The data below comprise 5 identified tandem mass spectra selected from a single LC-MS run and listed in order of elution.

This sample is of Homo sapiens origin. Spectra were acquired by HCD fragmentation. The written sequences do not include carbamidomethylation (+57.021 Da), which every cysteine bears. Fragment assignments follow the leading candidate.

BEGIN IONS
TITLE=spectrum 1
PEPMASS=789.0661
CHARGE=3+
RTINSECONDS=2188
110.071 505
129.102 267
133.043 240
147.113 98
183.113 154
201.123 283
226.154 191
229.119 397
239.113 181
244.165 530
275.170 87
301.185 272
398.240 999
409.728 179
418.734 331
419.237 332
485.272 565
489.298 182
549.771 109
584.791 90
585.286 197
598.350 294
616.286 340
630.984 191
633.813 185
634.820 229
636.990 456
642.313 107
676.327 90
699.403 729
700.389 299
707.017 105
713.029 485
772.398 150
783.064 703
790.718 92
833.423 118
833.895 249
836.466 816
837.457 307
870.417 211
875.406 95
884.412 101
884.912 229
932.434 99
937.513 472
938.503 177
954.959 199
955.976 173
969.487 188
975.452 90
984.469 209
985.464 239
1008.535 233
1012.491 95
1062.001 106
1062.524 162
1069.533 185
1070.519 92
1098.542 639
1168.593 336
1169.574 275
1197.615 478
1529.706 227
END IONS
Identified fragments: 147.11 -> y1; 244.17 -> y2; 301.19 -> y3; 398.24 -> y4; 485.27 -> y5; 598.35 -> y6; 699.40 -> y7; 836.47 -> y8; 418.73 -> y8^2; 937.51 -> y9; 1008.54 -> y10; 1168.59 -> y11; 584.79 -> y11^2; 833.42 -> y16^2; 1012.49 -> y19^2; 713.03 -> y20^3; 229.12 -> b2; 969.49 -> b9; 1098.54 -> b10; 549.77 -> b10^2; 1197.62 -> b11; 1529.71 -> b14; 833.90 -> b15^2; 884.41 -> b16^2; 984.47 -> b18^2; 129.10 -> y1-H2O; 226.15 -> y2-H2O; 409.73 -> y8-H2O^2; 875.41 -> b16-H2O^2; 932.43 -> b17-NH3^2; 201.12 -> a2; 783.06 -> prec-H2O^3; 239.11 -> int. TH; 110.07 -> immonium H; 133.04 -> immonium C(cam); 419.24 -> y8^2 iso1
Proposed sequence: LDIDSRPTAEVCATHTISPGPK 99%
Theoretical neutral mass: 2364.1744 Da | Matched intensity: 70% | Measured neutral mass: 2364.176 Da

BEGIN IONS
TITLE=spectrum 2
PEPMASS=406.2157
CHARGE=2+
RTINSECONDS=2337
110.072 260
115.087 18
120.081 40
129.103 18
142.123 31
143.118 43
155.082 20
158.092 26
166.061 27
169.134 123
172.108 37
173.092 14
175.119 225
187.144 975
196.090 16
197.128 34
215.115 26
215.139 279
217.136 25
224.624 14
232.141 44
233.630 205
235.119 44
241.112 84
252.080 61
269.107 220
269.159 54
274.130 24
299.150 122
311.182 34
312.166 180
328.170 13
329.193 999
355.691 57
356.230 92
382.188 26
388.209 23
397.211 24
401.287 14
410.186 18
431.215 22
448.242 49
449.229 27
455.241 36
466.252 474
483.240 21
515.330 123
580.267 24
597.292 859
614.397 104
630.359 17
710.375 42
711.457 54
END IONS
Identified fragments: 175.12 -> y1; 232.14 -> y2; 329.19 -> y3; 466.25 -> y4; 233.63 -> y4^2; 597.29 -> y5; 299.15 -> y5^2; 710.38 -> y6; 355.69 -> y6^2; 215.14 -> b2; 483.24 -> b4; 158.09 -> y1-NH3; 215.12 -> y2-NH3; 311.18 -> y3-H2O; 312.17 -> y3-NH3; 448.24 -> y4-H2O; 449.23 -> y4-NH3; 580.27 -> y5-NH3; 197.13 -> b2-H2O; 328.17 -> b3-H2O; 187.14 -> a2; 455.24 -> a4; 397.21 -> prec-H2O^2; 155.08 -> int. PG; 235.12 -> int. HP; 241.11 -> int. MH-CO; 269.11 -> int. MH; 382.19 -> int. LMH; 110.07 -> immonium H
Proposed sequence: TLMHPGR 99%
Theoretical neutral mass: 810.4170 Da | Matched intensity: 84% | Measured neutral mass: 810.417 Da

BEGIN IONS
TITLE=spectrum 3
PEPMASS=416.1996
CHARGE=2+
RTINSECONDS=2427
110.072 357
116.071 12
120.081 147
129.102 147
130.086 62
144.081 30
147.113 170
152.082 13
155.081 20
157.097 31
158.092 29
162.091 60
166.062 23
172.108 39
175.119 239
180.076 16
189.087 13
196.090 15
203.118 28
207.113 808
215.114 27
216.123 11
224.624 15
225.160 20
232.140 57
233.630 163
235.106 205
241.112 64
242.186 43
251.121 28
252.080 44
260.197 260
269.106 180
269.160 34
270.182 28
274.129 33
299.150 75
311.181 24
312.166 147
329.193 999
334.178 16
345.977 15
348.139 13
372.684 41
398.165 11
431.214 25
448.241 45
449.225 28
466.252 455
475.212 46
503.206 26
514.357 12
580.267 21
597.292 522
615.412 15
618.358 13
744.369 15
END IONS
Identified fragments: 175.12 -> y1; 232.14 -> y2; 329.19 -> y3; 466.25 -> y4; 233.63 -> y4^2; 597.29 -> y5; 299.15 -> y5^2; 372.68 -> y6^2; 235.11 -> b2; 503.21 -> b4; 158.09 -> y1-NH3; 215.11 -> y2-NH3; 311.18 -> y3-H2O; 312.17 -> y3-NH3; 448.24 -> y4-H2O; 449.23 -> y4-NH3; 580.27 -> y5-NH3; 348.14 -> b3-H2O; 207.11 -> a2; 475.21 -> a4; 155.08 -> int. PG; 241.11 -> int. MH-CO; 269.11 -> int. MH; 110.07 -> immonium H; 120.08 -> immonium F
Proposed sequence: SFMHPGR 99%
Theoretical neutral mass: 830.3857 Da | Matched intensity: 79% | Measured neutral mass: 830.385 Da

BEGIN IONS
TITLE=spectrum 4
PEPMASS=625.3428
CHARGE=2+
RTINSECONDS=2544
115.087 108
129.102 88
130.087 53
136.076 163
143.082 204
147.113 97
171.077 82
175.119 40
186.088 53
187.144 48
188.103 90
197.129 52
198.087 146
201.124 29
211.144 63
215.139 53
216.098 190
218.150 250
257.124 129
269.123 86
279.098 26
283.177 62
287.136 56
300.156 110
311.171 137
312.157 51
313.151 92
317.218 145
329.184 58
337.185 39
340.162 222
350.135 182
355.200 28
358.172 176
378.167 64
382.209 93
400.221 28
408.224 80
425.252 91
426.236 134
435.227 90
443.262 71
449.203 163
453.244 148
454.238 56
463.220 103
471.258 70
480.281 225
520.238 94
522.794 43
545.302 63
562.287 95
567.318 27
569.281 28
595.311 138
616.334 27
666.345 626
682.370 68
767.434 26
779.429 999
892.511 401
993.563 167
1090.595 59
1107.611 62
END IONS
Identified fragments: 147.11 -> y1; 218.15 -> y2; 317.22 -> y3; 480.28 -> y4; 595.31 -> y5; 666.35 -> y6; 779.43 -> y7; 892.51 -> y8; 993.56 -> y9; 1107.61 -> y10; 143.08 -> b2; 257.12 -> b3; 358.17 -> b4; 471.26 -> b5; 129.10 -> y1-H2O; 130.09 -> y1-NH3; 201.12 -> y2-NH3; 545.30 -> y10-H2O^2; 340.16 -> b4-H2O; 453.24 -> b5-H2O; 567.32 -> b6-NH3; 115.09 -> a2; 443.26 -> a5; 616.33 -> prec-H2O^2; 186.09 -> int. AN; 187.14 -> int. TL-CO; 188.10 -> int. NT-CO; 197.13 -> int. TL-H2O; 198.09 -> int. NT-H2O; 215.14 -> int. TL; 216.10 -> int. NT; 269.12 -> int. ANT-H2O; 279.10 -> int. DY; 287.14 -> int. ANT; 300.16 -> int. IAD; 311.17 -> int. NTL-H2O; 329.18 -> int. NTL; 350.14 -> int. ADY; 378.17 -> int. DYV; 400.22 -> int. ANTL; 449.20 -> int. ADYV; 463.22 -> int. IADY; 136.08 -> immonium Y
Proposed sequence: AANTLIADYVAK 99%
Theoretical neutral mass: 1248.6714 Da | Matched intensity: 82% | Measured neutral mass: 1248.671 Da

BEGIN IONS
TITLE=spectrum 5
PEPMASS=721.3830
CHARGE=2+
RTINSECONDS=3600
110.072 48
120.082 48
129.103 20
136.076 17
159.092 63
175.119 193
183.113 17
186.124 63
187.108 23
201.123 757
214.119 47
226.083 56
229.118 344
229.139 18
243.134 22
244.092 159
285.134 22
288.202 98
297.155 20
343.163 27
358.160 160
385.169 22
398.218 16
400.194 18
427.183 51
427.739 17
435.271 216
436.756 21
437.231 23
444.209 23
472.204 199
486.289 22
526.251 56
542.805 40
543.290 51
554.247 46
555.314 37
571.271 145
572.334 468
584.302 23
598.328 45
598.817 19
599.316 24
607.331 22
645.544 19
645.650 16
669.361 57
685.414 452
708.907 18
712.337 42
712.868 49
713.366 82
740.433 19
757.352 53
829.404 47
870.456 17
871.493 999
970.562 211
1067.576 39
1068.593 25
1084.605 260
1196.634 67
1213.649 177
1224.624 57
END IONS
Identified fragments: 175.12 -> y1; 288.20 -> y2; 435.27 -> y3; 572.33 -> y4; 685.41 -> y5; 871.49 -> y6; 970.56 -> y7; 1084.61 -> y8; 542.81 -> y8^2; 1213.65 -> y9; 607.33 -> y9^2; 229.12 -> b2; 358.16 -> b3; 472.20 -> b4; 571.27 -> b5; 757.35 -> b6; 427.74 -> y6-NH3^2; 1067.58 -> y8-NH3; 598.33 -> y9-H2O^2; 598.82 -> y9-NH3^2; 554.25 -> b5-NH3; 201.12 -> a2; 444.21 -> a4; 712.87 -> prec-NH3^2; 186.12 -> int. NV-CO; 214.12 -> int. NV; 226.08 -> int. EN-H2O; 243.13 -> int. LE; 244.09 -> int. EN; 285.13 -> int. HF; 343.16 -> int. ENV; 398.22 -> int. LHF; 400.19 -> int. NVW; 437.23 -> int. WLH; 584.30 -> int. WLHF; 110.07 -> immonium H; 120.08 -> immonium F; 159.09 -> immonium W; 599.32 -> y9-NH3^2 iso1; 713.37 -> prec-NH3^2 iso1
Proposed sequence: DLENVWLHFIR 99%
Theoretical neutral mass: 1440.7514 Da | Matched intensity: 88% | Measured neutral mass: 1440.751 Da